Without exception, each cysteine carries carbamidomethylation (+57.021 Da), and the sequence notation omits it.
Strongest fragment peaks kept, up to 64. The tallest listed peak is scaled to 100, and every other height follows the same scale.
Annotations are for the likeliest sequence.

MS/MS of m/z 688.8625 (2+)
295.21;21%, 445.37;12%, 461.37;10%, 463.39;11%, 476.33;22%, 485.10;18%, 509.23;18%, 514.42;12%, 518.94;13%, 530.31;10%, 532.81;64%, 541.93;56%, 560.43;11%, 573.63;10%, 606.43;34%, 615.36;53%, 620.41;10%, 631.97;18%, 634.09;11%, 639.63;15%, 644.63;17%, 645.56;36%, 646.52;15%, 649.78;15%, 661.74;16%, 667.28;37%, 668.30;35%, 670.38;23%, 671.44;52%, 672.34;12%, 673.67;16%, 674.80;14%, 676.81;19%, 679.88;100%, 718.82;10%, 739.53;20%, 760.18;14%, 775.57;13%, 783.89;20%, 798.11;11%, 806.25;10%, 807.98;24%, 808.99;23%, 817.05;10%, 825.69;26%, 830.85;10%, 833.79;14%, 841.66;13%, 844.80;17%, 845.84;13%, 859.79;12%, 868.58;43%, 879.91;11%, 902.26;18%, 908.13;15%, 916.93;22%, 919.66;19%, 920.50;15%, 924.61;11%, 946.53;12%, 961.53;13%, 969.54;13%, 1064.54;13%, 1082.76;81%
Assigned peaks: y(2) (295.21), y(4) (509.23), y(11)++ (631.97), b(7) (739.53), b(8) (868.58), b(9) (969.54), b(10) (1082.76), b(10)++ (541.93), b(11)++ (615.36), y(5)-H2O (620.41), precursor-H2O++ (679.88)
Peptide: (carb)-AAVRNIAETLFE (prob. 0.80)
Measured neutral mass: 1375.710 Da

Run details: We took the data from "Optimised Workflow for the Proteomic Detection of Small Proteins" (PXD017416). Sample organism: Bacillus subtilis subsp. subtilis str. 168. Sample conditions: strain: 168 trp+; material: cells; extract: Lys-C digest; method: LTQ Orbitrap Elite, CID. Frag. method: CID. MS2 resolution: low (0.5 m/z tolerance).